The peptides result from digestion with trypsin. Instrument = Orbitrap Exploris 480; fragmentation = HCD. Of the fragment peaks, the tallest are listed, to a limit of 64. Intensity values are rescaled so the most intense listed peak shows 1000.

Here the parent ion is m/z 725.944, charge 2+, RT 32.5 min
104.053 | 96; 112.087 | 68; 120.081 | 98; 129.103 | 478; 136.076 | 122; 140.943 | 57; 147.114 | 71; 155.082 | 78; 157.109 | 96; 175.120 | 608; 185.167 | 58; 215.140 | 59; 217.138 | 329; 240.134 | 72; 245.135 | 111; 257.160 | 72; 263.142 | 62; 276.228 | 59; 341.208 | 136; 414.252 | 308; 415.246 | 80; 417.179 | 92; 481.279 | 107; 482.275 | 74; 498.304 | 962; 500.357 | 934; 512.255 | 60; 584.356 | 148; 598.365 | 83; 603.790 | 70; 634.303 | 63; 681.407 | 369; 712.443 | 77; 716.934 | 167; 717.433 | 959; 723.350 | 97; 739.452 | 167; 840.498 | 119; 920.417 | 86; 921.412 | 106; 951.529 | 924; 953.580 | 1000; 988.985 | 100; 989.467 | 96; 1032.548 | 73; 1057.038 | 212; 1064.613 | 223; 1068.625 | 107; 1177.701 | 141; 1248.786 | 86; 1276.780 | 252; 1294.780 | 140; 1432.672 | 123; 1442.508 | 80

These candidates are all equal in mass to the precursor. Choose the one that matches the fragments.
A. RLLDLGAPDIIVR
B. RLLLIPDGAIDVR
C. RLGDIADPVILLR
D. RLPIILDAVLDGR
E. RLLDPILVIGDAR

Answer: A (RLLDLGAPDIIVR). Matching the b and y ions to the spectrum gives 13 for A, 5 for B, 3 for C, 3 for D and 6 for E.

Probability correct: 0.99
Annotation: imm(R-17) = 112.09, y1-18 = 157.11, y1 = 175.12, y2-17 = 257.16, b4-17 = 481.28, b4 = 498.30, y4 = 500.36, y5-17 = 598.37, y6 = 712.44, parent-18^2 = 716.93, parent-17^2 = 717.43, b7 = 739.45, y8 = 840.50, b9 = 951.53, y9 = 953.58, b10 = 1064.61, y10 = 1068.63, b11 = 1177.70, b12 = 1276.78, y12 = 1294.78